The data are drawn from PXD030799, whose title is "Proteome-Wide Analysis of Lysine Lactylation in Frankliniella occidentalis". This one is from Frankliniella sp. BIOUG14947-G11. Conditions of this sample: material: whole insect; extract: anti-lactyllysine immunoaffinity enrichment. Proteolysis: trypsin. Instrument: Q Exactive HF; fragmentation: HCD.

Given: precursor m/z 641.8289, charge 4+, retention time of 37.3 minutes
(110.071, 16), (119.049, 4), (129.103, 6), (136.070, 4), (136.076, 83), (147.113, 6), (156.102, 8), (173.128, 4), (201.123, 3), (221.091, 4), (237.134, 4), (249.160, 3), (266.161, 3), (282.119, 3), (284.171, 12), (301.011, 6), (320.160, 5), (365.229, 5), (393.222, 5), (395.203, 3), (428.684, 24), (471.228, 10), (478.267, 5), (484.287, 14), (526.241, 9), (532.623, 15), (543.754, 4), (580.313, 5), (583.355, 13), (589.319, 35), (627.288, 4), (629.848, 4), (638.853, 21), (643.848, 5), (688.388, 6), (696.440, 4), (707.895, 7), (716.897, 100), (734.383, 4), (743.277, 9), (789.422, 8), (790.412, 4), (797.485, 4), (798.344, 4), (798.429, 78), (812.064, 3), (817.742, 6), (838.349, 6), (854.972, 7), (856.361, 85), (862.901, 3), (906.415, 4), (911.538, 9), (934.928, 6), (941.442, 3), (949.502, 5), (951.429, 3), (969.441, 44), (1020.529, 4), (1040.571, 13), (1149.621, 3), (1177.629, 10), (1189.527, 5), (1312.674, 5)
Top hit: IGSHMTGGDLYGVVHENTLVK(lac)HK, probable
Chemical formula: C112H178N32O35S | Monoisotopic mass: 2563.2853 Da | Mass error: +0.5 ppm | Matched intensity: 87% | Backbone bonds with an ion: 18 of 22 | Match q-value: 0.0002 | Protein: H(+)-transporting two-sector ATPase (LOC113203977, A0A6J1S7P8) | Observed mass: 2563.286 Da | Stretches of unproven order: G2-H4, G7-D9
Matched peaks: imm H 110.071, y1-H2O 129.103, imm Y 136.076, y1 147.113, internal YG 221.091, internal VH 237.134, y2-H2O 266.161, internal GSH 282.119, y2 284.171, internal YGV 320.160, internal GVVH 393.222, b4 395.203, b9^2+ 428.684, y12^3+ 478.267, y3 484.287, b5 526.241, y13^3+ 532.623, y9-H2O^2+ 580.313, y4 583.355, y9^2+ 589.319, b6 627.288, y10-H2O^2+ 629.848, y10^2+ 638.853, y11^2+ 688.388, y5 696.440, y12-H2O^2+ 707.895, y12^2+ 716.897, y13-H2O^2+ 789.422, y6 797.485, y13^2+ 798.429, y22^3+ 817.742, b9-H2O 838.349, y14^2+ 854.972, b9 856.361, y7 911.538, b18^2+ 934.928, b10-H2O 951.429, b10 969.441, y8 1040.571, y9 1177.629, b12 1189.527